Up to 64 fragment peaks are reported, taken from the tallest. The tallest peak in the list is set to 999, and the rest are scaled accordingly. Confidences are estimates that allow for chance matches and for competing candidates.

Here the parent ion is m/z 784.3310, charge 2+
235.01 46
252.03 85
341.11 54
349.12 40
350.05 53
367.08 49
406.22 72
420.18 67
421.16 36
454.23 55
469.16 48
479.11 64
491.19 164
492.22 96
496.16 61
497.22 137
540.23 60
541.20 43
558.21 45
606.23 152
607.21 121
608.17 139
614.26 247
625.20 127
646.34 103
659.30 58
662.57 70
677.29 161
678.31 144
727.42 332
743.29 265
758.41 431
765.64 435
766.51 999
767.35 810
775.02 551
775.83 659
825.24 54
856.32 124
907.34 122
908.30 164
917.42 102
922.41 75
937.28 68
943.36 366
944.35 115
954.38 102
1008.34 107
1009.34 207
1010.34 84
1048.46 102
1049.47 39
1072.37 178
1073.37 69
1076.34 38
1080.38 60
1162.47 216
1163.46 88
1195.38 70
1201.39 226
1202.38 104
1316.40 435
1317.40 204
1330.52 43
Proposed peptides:
1) NHDEESLEC(+57.02)LC(+57.02)R(+6.02) | 99%
Modifications: carbamidomethylation on C9, carbamidomethylation on C11 and a heavy SILAC label on R12; Chemical formula: C54[13C]6H96N20O25S2; Monoisotopic mass: 1566.6498 Da; Matched intensity: 40%; Bond coverage: 10 of 11; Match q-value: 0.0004; Precursor neutral mass: 1566.647 Da; Residues whose order the peaks leave open: C11-R12
Annotated peaks:
235.01 b2-NH3
252.03 b2
341.11 y2
349.12 b3-H2O
350.05 b3-NH3
367.08 b3
454.23 y3
479.11 b4-NH3
496.16 b4
608.17 b5-NH3
614.26 y4
625.20 b5
727.42 y11++
743.29 y5
775.02 precursor-H2O++
825.24 b7
856.32 y6
937.28 b8-NH3
943.36 y7
944.35 y7 iso1
954.38 b8
1072.37 y8
1073.37 y8 iso1
1201.39 y9
1202.38 y9 iso1
1316.40 y10
1317.40 y10 iso1

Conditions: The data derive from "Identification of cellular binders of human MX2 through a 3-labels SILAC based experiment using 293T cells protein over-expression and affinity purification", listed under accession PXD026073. The sample comes from Homo sapiens. Cleaved with trypsin. Instrument for these spectra: LTQ Orbitrap Velos. Fragment m/z values are accurate only to about 0.5.